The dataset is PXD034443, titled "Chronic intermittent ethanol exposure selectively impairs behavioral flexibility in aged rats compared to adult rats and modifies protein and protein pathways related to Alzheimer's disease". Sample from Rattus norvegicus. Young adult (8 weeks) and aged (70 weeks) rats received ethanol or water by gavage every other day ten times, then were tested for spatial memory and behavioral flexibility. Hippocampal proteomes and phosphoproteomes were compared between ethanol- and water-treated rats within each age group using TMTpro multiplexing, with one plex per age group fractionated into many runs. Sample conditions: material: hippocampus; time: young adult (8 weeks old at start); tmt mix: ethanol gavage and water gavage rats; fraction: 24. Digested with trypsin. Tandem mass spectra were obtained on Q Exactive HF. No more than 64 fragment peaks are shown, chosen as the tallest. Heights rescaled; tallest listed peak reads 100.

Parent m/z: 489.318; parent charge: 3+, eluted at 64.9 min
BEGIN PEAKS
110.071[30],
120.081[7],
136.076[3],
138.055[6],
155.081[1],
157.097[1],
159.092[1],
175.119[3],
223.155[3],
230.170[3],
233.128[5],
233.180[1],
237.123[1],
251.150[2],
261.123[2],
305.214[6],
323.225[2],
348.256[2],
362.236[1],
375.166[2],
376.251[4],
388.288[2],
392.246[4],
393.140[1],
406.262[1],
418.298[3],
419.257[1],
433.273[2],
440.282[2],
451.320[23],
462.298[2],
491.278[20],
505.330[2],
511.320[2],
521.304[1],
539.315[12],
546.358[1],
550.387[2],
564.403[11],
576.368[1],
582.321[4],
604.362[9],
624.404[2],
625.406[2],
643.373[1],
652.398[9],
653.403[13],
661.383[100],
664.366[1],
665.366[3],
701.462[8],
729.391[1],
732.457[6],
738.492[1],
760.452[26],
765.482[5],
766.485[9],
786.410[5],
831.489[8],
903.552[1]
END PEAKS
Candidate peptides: {"[+304.2071]-SFLIHIK[+304.2071]": "high, 90%", "[+304.2071]-SFIIHLK[+304.2071]": "very low, 5%"}
I/L variants: identical fragment masses.
Elemental formula: C58[13C]14H118N12[15N]4O15
Calculated monoisotopic mass: 1464.9314 Da
Share of listed intensity explained: 30%
Backbone bonds with an ion: 6 of 6
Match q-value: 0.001
Precursor neutral mass: 1464.932 Da
Peak annotations (best match): 451.320 -> y1+ | 564.403 -> y2+ | 701.462 -> y3+ | 392.246 -> b1+ | 539.315 -> b2+ | 652.398 -> b3+ | 765.482 -> b4+ | 521.304 -> b2-H2O+ | 511.320 -> a2+ | 624.404 -> a3+ | 110.071 -> Imm-H | 120.081 -> Imm-F | 305.214 -> cleaved tag